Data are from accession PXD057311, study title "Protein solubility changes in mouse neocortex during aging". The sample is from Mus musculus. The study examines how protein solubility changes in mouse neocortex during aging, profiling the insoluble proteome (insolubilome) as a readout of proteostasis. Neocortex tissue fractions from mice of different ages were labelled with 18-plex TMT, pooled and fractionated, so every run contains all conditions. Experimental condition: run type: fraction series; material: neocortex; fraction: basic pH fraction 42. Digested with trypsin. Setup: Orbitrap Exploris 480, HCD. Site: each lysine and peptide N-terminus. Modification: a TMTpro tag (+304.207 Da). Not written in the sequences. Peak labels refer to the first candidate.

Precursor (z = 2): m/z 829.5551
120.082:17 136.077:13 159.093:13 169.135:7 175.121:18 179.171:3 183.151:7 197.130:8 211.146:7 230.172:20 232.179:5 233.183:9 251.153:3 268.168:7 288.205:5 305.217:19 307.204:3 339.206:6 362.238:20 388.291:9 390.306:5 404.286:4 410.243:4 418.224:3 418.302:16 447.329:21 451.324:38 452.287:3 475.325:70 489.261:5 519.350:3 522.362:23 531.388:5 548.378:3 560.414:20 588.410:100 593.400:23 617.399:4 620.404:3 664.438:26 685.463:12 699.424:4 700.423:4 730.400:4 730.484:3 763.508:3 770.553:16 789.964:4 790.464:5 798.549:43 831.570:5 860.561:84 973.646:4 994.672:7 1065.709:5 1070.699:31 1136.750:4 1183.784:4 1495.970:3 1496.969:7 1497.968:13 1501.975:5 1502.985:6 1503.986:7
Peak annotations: {"int(PV-CO)": 169.135, "int(LP-CO)": 183.151, "int(PV)": 197.130, "int(LP)": 211.146, "int(PVA)": 268.168, "whole tag": 305.217, "int(PVAA)": 339.206, "b1": 362.238, "int(PVAAA)": 410.243, "a2": 447.329, "y1": 451.324, "b2": 475.325, "y2": 522.362, "a3": 560.414, "b3": 588.410, "y3": 593.400, "y4": 664.438, "b4": 685.463, "y5": 763.508, "a5": 770.553, "b5": 798.549, "y6": 860.561, "y7": 973.646, "b7": 994.672, "b8": 1065.709, "y8": 1070.699, "b9": 1136.750, "y9": 1183.784}
Candidates:
1. GLLPIPVAAAK, confident, 99%
Modifications: only the fixed ones | Elemental formula: C66[13C]14H138N14[15N]4O18 | Calculated mass: 1657.0788 Da | Cleavages seen: 10 of 10 | From protein: Calcium uptake protein 3, mitochondrial (Micu3, Q9CTY5) | Protein positions: 108-118 | Precursor neutral mass: 1657.096 Da | Residues the ladder does not order: none